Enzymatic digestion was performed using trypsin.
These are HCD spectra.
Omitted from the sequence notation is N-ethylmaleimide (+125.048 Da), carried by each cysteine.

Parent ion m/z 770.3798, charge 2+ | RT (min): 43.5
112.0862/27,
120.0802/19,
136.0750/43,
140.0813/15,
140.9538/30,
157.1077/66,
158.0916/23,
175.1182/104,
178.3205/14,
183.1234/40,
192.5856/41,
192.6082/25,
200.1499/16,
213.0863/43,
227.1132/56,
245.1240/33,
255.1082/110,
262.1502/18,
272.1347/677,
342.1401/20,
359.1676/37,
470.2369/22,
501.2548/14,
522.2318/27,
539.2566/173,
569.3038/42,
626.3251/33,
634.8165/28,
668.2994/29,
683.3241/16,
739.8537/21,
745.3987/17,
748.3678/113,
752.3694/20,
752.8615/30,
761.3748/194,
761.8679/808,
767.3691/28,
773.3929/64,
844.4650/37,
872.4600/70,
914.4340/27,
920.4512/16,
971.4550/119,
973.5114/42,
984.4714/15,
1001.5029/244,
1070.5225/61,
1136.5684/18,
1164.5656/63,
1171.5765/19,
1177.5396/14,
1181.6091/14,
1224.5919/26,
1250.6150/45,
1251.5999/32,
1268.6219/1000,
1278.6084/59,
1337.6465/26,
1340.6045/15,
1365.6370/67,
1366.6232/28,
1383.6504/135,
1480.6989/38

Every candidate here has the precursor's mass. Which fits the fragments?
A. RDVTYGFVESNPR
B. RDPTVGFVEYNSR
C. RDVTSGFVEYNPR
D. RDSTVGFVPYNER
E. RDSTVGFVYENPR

Option B, RDPTVGFVEYNSR. b and y ions matched: 7 for A, 24 for B, 7 for C, 9 for D and 9 for E.

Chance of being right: 99%
Marked peaks:
mz,ion
112.09,Imm-R-NH3
120.08,Imm-F
136.08,Imm-Y
157.11,y1-H2O
158.09,y1-NH3
175.12,y1
213.09,internal-DP
245.12,y2-NH3
255.11,b2-NH3
262.15,y2
272.13,b2
359.17,y3-NH3
470.24,b4
501.25,b9^2+
522.23,y4-NH3
539.26,y4
569.30,b5
626.33,b6
634.82,y11^2+
668.30,y5
683.32,b12^2+
745.40,a7
761.37,precursor-H2O^2+
761.87,precursor-NH3^2+
767.37,y6
773.39,b7
844.47,a8
872.46,b8
914.43,y7
971.46,y8
973.51,a9
984.47,b9-NH3
1001.50,b9
1070.52,y9
1136.57,a10
1164.57,b10
1171.58,y10
1250.62,y11-H2O
1251.60,y11-NH3
1268.62,y11
1278.61,b11
1337.65,a12
1365.64,b12
1366.62,y12-NH3
1383.65,y12